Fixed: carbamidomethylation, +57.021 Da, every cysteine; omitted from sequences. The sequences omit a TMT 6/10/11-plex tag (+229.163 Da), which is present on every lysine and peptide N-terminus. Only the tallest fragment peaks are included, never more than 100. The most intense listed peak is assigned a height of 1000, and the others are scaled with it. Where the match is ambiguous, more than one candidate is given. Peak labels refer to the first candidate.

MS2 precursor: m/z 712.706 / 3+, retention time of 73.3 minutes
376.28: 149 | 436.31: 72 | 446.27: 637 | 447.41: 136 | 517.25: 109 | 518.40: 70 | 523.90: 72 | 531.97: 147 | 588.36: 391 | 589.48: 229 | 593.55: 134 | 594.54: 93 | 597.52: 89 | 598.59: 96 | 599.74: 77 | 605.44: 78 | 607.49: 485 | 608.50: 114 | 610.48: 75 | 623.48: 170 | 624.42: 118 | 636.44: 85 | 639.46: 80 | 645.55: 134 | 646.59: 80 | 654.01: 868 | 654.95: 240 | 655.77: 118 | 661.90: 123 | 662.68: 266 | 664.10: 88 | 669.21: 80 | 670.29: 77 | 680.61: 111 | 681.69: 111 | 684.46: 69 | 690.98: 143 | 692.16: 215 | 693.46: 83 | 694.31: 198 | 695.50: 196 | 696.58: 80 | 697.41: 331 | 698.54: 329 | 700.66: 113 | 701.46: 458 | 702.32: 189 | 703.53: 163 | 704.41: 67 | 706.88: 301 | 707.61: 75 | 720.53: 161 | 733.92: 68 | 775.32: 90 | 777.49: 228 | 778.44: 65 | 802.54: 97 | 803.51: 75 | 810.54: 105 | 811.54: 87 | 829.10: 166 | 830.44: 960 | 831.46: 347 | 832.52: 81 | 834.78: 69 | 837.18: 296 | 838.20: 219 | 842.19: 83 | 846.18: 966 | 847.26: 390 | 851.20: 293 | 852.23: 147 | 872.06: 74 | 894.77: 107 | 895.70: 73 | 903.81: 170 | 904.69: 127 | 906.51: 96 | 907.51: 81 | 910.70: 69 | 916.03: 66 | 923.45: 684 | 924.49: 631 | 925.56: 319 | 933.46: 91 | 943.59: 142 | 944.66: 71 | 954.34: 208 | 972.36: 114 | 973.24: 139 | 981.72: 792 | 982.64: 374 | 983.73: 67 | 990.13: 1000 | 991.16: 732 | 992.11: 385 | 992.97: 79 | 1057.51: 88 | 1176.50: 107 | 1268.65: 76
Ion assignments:
| m/z | ion |
|---|---|
| 436.31 | y3 |
| 446.27 | b2 |
| 447.41 | b2 M+1 |
| 517.25 | b3 or y12+++ |
| 588.36 | b4 |
| 597.52 | y9++ |
| 607.49 | b9++ |
| 654.01 | y10++ |
| 697.41 | y5 |
| 701.46 | b5 |
| 702.32 | b5 M+1 |
| 706.88 | prec-H2O+++ |
| 720.53 | b11++ |
| 777.49 | b12++ |
| 810.54 | y13++ |
| 830.44 | b6 |
| 831.46 | b6 M+1 |
| 846.18 | y14++ |
| 851.20 | b13++ |
| 903.81 | y15++ |
| 923.45 | y7 |
| 943.59 | b7 |
| 944.66 | b7 M+1 |
| 981.72 | b15++ |
| 1057.51 | b8 |
Top hit: TDAAIELNRPENFFNR
P(correct): 99%
Also possible: -
Elemental formula: C91[13C]4H147N26[15N]O29
Termini: one end was not made by the enzyme
Order taken from the database: P10-E11, F14-N15

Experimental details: Species of origin: Synechococcus elongatus PCC 7942 = FACHB-805. Sample conditions: strain: PCC 7942; time: dawn; extract: insoluble pellet fraction. enzyme=trypsin. Instrument: Orbitrap Fusion Lumos, CID. Fragments were measured at unit resolution, so match them within 0.5 m/z.